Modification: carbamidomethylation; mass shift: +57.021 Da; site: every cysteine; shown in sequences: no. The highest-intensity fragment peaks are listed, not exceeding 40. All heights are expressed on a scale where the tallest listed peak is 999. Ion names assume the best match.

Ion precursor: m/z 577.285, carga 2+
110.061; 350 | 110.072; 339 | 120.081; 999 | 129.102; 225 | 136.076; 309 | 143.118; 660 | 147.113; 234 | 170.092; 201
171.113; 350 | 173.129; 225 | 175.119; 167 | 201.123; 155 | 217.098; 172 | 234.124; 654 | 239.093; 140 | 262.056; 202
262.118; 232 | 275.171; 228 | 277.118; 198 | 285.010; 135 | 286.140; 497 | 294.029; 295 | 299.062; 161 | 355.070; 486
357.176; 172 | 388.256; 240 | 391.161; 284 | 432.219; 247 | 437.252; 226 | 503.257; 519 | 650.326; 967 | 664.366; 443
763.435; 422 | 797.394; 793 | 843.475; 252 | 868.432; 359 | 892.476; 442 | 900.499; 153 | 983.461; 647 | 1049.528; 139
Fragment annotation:
y1	175.12
y4	432.22
y5	503.26
y6	650.33
y7	797.39
y8	868.43
y9	983.46
b2	171.11
b3	286.14
b4	357.18
a2	143.12
imm(F)	120.08
Top hit: GLDAFFAAGER, probability 99%
Modified residues: none | Explained intensity: 46% | Bonds covered: 7 of 10 | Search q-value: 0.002 | Measured neutral mass: 1152.555 Da

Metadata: Protein digestion was performed with trypsin. Processing: isotope clusters collapsed and converted to charge 1; other peaks left as measured.